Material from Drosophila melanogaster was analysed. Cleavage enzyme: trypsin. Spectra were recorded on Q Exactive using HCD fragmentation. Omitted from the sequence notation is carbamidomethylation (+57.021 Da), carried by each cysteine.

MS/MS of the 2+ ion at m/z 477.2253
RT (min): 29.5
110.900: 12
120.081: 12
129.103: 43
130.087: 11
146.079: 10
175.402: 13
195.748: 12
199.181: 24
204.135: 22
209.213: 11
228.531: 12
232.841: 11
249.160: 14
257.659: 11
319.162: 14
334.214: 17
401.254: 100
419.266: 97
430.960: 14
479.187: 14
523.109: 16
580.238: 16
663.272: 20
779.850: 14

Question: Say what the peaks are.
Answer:
204.135 → y2 +GK
319.162 → y3 +D
479.187 → y4 +C
580.238 → y5 +T
129.103 → y1-H2O
130.087 → y1-NH3
199.181 → a2

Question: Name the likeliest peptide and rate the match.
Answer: LLM[+15.9949]TCDGK (0.99)

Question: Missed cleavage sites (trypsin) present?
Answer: No site was missed.

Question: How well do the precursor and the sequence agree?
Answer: The m/z should be 477.2252 in theory, so the error is +0.3 ppm.